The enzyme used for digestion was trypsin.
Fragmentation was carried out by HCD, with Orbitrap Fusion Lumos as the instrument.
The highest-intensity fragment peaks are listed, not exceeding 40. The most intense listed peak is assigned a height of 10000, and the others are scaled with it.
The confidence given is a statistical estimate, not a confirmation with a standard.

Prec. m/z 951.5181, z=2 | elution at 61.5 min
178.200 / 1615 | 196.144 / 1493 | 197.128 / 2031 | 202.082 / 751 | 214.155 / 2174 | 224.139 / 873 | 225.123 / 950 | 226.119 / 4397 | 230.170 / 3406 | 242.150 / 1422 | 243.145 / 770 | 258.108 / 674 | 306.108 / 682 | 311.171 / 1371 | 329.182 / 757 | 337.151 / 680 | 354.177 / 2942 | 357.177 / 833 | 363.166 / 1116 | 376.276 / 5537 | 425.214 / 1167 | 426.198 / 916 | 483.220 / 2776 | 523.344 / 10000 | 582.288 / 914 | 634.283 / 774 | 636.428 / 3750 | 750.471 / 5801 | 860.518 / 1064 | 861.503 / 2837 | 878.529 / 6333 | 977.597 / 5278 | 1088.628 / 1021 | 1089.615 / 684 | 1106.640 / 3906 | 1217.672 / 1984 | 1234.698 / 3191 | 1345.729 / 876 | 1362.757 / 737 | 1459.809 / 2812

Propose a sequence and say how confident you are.
QLSNPQQEVQNIFK(+229.16)
Posterior probability: 99%

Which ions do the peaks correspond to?
int SN = 202.08, a2 = 214.16, b2-H2O = 224.14, b2-NH3 = 225.12, int PQ = 226.12, intact tag = 230.17, b2 = 242.15, int QE = 258.11, b3-H2O = 311.17, b3 = 329.18, int PQQ = 354.18, int QEV = 357.18, y1 = 376.28, b4-H2O = 425.21, b4-NH3 = 426.20, int PQQE = 483.22, y2 = 523.34, int PQQEV = 582.29, y3 = 636.43, y4 = 750.47, y5-NH3 = 861.50, y5 = 878.53, y6 = 977.60, y7-H2O = 1088.63, y7-NH3 = 1089.62, y7 = 1106.64, y8-NH3 = 1217.67, y8 = 1234.70, y9-NH3 = 1345.73, y9 = 1362.76, y10 = 1459.81

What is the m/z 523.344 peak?
m/z 523.344: y2, the last 2 residues (FK), charge 1+.